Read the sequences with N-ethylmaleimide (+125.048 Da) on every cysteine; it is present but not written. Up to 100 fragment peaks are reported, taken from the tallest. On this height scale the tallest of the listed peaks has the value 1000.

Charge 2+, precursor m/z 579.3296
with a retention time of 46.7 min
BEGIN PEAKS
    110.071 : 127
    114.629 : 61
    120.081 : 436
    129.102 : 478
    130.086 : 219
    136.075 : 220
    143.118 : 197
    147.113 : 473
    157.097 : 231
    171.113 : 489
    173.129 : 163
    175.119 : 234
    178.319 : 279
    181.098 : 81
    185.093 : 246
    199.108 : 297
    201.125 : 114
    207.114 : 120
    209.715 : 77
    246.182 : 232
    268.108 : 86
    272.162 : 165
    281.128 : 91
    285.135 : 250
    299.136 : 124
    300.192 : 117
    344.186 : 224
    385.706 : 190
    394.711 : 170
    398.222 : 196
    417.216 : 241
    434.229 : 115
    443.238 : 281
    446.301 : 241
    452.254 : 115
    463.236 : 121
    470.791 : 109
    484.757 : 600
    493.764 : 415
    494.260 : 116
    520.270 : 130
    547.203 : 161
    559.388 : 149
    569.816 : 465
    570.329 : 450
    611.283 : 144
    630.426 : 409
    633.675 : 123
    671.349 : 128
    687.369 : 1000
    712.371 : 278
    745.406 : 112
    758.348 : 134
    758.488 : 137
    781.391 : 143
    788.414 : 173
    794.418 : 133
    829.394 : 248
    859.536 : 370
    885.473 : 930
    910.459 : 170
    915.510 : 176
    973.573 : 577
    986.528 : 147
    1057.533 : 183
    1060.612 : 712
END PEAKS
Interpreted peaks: {"y1": 147.113, "y2": 246.182, "y4": 446.301, "y5": 559.388, "y6": 630.426, "y7": 758.488, "y8": 859.536, "y9": 973.573, "y10": 1060.612, "b2": 185.093, "b3": 299.136, "b7": 712.371, "y1-H2O": 129.102, "y1-NH3": 130.086, "b3-H2O": 281.128, "b8-H2O": 781.391, "a2": 157.097, "precursor-H2O++": 570.329, "internal-AIS": 272.162}
Top candidate: PSNTQAISLVK (very high, 99%)
PTMs: none | Cleavages seen: 9 of 10 | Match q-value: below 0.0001

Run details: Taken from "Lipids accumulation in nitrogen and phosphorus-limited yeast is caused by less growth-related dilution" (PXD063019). The study's record names Yarrowia lipolytica and Rhodotorula toruloides. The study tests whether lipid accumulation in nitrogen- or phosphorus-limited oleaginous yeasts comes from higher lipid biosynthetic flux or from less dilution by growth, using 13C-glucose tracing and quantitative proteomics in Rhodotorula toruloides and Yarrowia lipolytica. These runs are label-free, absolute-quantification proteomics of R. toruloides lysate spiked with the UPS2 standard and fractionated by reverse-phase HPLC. Conditions of this sample: strain: IFO0880; material: cells; method: label-free data-dependent acquisition, Orbitrap Fusion Lumos. enzyme=trypsin. Fragmentation by HCD.